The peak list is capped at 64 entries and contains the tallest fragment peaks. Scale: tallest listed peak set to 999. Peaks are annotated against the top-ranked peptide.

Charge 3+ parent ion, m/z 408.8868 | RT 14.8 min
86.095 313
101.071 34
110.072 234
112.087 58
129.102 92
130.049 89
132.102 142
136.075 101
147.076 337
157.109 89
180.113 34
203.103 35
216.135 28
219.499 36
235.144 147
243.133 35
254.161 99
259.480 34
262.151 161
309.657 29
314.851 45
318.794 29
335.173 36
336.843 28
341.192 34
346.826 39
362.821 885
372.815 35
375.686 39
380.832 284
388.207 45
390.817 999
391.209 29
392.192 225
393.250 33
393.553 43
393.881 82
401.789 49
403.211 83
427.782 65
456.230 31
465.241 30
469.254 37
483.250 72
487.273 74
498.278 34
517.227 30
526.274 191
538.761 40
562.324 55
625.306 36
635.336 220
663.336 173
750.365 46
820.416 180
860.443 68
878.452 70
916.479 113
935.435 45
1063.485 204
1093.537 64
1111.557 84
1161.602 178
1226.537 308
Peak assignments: 86.10 = Imm-L/I; 101.07 = Imm-Q; 110.07 = Imm-H; 112.09 = Imm-R-17; 132.10 = y(1); 243.13 = y(2)-17; 254.16 = b(2); 341.19 = b(3); 375.69 = b(7)^2; 403.21 = precursor-17^3; 469.25 = b(4); 483.25 = b(9)^2; 498.28 = a(5); 526.27 = b(5); 538.76 = b(10)-17^2; 562.32 = y(5); 635.34 = a(6); 663.34 = b(6); 750.37 = b(7); 860.44 = b(8)-18; 878.45 = b(8); 1093.54 = b(10)
Putative peptide: RPSQGHSKSQL
Probability: 99%
Close rivals: none
PTMs: none
Explained intensity: 28%
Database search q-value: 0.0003
Protein's organism: Homo sapiens
Neutral mass: 1223.639 Da
Residues whose order the peaks leave open: R1-P2

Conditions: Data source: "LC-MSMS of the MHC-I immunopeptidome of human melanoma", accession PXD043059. Species sampled: Homo sapiens. Conditions of this sample: extract: MHC class I immunoprecipitated peptides. The spectra come from peptides that were not subjected to protease digestion. Mass spectrometer: orbitrap.